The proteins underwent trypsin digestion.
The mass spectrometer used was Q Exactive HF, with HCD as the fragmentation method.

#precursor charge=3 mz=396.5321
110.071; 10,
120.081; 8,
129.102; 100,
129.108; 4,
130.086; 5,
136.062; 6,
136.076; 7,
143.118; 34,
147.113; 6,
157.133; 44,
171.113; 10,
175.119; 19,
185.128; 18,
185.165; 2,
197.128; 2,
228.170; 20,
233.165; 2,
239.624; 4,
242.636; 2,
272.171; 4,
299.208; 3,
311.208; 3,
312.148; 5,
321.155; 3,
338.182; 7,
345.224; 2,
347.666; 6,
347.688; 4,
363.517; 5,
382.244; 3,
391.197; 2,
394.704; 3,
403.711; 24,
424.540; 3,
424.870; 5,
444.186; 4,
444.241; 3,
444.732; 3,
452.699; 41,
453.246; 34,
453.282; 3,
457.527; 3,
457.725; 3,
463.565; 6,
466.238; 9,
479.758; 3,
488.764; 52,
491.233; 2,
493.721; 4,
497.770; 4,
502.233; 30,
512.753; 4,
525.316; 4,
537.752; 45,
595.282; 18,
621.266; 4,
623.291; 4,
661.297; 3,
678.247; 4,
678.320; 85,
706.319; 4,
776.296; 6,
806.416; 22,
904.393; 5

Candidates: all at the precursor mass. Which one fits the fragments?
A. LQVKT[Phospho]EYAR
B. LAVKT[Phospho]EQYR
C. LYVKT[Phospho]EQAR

Best fit: B
Matched b and y ions: 2 for A, 10 for B and 2 for C.

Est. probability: 0.99
Peak assignments: 678.320 (y5-H3PO4), 488.764 (y8-H3PO4 2+), 537.752 (y8 2+), 157.133 (a2), 452.699 (y6 2+), 143.118 (internal AV-CO), 453.246 (y7-H3PO4 2+), 502.233 (y7 2+), 403.711 (y6-H3PO4 2+), 806.416 (y6-H3PO4), 228.170 (internal VK), 175.119 (y1), 595.282 (y4), 185.128 (b2), 171.113 (internal AV), 466.238 (y3), 338.182 (y2), 136.076 (immonium Y), 776.296 (y5), 904.393 (y6), 444.186 (y6-NH3 2+), 493.721 (y7-NH3 2+), 299.208 (internal AVK), 321.155 (y2-NH3)